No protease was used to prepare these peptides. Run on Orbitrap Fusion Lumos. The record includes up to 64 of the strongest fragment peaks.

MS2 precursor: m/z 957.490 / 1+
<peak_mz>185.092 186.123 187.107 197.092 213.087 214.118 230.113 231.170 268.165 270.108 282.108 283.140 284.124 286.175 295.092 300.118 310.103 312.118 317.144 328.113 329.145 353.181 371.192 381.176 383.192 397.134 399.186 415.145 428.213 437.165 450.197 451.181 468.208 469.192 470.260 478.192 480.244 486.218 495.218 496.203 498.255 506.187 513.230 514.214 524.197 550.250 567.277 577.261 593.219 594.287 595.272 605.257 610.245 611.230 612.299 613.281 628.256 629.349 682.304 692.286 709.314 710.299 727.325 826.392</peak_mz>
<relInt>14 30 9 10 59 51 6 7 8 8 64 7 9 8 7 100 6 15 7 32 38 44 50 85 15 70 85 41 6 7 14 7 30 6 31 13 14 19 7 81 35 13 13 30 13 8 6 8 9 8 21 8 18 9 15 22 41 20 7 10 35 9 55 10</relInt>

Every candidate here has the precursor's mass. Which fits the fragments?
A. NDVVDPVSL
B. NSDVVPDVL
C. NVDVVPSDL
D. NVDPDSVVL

NVDPDSVVL, option D.

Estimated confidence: 0.95
Peaks accounted for: 231.170 is y2 | 629.349 is y6 | 214.118 is b2 | 329.145 is b3 | 628.256 is b6 | 727.325 is b7 | 826.392 is b8 | 524.197 is b5-NH3 | 610.245 is b6-H2O | 611.230 is b6-NH3 | 709.314 is b7-H2O | 710.299 is b7-NH3 | 186.123 is a2 | 268.165 is internal SVV-H2O | 282.108 is internal PDS-H2O | 286.175 is internal SVV | 300.118 is internal PDS | 328.113 is internal DPD | 399.186 is internal PDSV | 415.145 is internal DPDS | 498.255 is internal PDSVV